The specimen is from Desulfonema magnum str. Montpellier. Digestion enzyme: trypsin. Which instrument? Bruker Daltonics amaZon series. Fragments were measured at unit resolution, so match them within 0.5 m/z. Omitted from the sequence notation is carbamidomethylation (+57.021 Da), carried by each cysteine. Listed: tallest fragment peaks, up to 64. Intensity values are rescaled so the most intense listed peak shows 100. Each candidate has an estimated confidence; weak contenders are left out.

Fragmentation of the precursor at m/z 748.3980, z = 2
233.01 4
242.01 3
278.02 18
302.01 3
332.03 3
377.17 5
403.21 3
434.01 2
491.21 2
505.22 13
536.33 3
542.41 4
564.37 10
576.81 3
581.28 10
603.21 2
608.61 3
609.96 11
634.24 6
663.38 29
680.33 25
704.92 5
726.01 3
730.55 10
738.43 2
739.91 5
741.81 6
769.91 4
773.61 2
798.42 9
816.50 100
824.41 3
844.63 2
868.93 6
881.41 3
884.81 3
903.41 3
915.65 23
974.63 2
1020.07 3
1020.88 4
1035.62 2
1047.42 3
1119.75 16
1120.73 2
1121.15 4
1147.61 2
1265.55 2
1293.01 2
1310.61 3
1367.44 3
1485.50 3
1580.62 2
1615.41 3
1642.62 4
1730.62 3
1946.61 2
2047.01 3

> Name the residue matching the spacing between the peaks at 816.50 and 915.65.
Gap of 99.15 observed, consistent with residue mass 99.07 for valine (V).

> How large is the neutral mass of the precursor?
1494.781 Da [(m/z − 1.00728) × 2].

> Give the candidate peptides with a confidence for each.
YNVGFVPTITEQK (0.99)

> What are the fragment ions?
816.50 y7+ | 663.38 b6-NH3+ | 680.33 b6+ | 915.65 y8+ | 278.02 b2+ | 1119.75 y10+ | 505.22 y4+ | 609.96 y11++ | 581.28 b5+ | 564.37 b5-NH3+ | 798.42 y7-H2O+ | 377.17 b3+ | 1120.73 y10+ isotope | 974.63 b9-NH3+